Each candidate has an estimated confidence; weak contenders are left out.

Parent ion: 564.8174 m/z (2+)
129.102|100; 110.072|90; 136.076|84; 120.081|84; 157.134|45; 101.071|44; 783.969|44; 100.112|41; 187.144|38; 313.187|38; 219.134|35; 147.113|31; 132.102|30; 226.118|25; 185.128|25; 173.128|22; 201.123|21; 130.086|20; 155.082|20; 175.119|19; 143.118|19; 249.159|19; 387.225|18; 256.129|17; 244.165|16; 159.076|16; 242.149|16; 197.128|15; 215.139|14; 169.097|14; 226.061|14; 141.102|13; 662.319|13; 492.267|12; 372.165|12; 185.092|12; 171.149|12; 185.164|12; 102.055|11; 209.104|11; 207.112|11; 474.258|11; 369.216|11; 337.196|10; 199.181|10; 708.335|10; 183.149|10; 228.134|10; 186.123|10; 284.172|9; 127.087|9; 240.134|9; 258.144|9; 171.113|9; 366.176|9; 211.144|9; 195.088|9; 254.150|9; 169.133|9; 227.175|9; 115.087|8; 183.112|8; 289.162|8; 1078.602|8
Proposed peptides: {"AIQLTQSPASL": 0.99}
Modifications: none; Monoisotopic mass: 1127.6186 Da; Measured neutral mass: 1127.620 Da; Cleavage: one end was not made by the enzyme; Residues whose order the peaks leave open: A1-I2, L4-Q6, P8-A9
Explained peaks: 101.071 = imm. Q, 132.102 = y1, 157.134 = a2, 185.128 = b2, 201.123 = y2-H2O, 219.134 = y2, 313.187 = b3, 369.216 = y4-H2O, 387.225 = y4, 474.258 = y5

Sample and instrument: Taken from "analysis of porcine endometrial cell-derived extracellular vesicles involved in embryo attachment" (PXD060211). Material from Sus scrofa domesticus was analysed. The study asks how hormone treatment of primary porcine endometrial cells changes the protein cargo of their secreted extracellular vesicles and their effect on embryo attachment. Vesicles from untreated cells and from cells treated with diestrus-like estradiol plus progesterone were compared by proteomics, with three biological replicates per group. Sample conditions: strain: primary endometrial cells; material: extracellular vesicles from cell culture medium; medium: DMEM without fetal bovine serum. Protease: trypsin. Acquisition instrument: Q Exactive.